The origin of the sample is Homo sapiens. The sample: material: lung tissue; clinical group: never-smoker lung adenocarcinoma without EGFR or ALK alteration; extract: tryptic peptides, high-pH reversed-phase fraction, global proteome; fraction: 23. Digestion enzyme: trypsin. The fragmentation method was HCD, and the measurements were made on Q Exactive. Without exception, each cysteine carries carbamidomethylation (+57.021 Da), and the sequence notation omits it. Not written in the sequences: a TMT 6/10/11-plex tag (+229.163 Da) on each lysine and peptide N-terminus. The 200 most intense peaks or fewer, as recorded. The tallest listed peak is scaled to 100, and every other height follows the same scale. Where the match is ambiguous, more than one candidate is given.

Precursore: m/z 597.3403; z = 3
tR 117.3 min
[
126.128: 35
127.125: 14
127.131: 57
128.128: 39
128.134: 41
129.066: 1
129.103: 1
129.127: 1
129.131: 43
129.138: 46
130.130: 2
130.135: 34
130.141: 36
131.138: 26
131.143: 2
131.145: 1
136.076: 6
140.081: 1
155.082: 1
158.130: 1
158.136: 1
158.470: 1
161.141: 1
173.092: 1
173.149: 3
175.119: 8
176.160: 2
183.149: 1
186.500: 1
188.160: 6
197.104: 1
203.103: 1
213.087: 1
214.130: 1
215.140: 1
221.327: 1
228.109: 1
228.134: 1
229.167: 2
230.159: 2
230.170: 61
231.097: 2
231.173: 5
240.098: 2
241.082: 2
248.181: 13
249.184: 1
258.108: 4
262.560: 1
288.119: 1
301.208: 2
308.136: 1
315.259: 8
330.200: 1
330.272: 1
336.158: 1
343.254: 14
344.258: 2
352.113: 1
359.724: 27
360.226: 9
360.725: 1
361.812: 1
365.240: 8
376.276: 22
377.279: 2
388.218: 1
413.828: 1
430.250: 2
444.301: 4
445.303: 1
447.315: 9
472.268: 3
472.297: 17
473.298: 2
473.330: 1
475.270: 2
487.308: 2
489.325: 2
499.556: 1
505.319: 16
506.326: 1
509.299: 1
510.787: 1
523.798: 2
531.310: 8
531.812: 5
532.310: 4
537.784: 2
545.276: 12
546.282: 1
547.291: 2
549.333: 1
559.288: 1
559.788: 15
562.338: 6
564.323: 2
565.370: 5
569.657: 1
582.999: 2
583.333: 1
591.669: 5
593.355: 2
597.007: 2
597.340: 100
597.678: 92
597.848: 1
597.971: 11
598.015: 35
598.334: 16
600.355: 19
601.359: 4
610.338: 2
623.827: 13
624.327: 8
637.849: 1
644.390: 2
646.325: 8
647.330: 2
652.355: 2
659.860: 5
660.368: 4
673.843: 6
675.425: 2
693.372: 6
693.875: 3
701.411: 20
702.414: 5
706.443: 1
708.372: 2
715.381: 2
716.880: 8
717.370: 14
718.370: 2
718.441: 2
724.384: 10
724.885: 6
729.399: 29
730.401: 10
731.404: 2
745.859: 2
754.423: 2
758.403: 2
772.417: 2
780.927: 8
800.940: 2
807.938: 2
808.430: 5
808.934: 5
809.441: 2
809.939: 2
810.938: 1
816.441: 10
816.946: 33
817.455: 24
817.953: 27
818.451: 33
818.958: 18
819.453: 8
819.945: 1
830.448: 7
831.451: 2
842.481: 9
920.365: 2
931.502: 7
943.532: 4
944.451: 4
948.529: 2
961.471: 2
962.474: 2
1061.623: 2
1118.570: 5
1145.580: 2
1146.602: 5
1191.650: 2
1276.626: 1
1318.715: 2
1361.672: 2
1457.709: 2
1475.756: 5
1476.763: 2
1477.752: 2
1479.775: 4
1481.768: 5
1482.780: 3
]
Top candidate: LEQELTEGREK
Match confidence: very strong
Mods: only the fixed ones
Elemental formula: C71[13C]8H134N18[15N]2O26
Theoretical neutral mass: 1788.9987 Da
Explained intensity: 65%
Protein: Tripartite motif-containing protein 26 (TRIM26, Q12899)
Marked peaks: 597.340 [precursor(3+)], 597.678 [precursor(3+) 13C], 230.170 [intact tag], 127.131 [tag reporter], 129.138 [tag reporter], 129.131 [tag reporter], 128.134 [tag reporter], 128.128 [tag reporter], 130.141 [tag reporter], 598.015 [precursor(3+) 13C2], 126.128 [tag reporter], 130.135 [tag reporter], 729.399 [b4], 359.724 [y4(2+)], 131.138 [tag reporter], 376.276 [y1], 701.411 [y4-NH3], 600.355 [b3], 472.297 [b2], 505.319 [y2], 343.254 [b1], 127.125 [tag reporter], 730.401 [b4 13C], 724.384 [y10(2+)], 360.226 [y4(2+) 13C], 842.481 [b5], 531.310 [y7(2+)], 315.259 [a1], 931.502 [y6-NH3], 724.885 [y10(2+) 13C], 659.860 [y9(2+)], 231.173 [intact tag 13C], 702.414 [y4-NH3 13C], 591.669 [precursor-NH3(3+)], 531.812 [y7(2+) 13C], 601.359 [b3 13C], 444.301 [a2], 943.532 [b6], 532.310 [y7(2+) 13C2], 660.368 [y9(2+) 13C], 377.279 [y1 13C], 1061.623 [y7], 731.404 [b4 13C2], 718.441 [y4], 487.308 [y2-H2O], 473.298 [b2 13C], 715.381 [y10-H2O(2+)], 344.258 [b1 13C], 131.143 [tag reporter], 948.529 [y6], 644.390 [y3-NH3], 130.130 [tag reporter], 1318.715 [y9], 129.127 [tag reporter], 506.326 [y2 13C], 360.725 [y4(2+) 13C2], 288.119 [int(TEG)], 445.303 [a2 13C], 131.145 [tag reporter]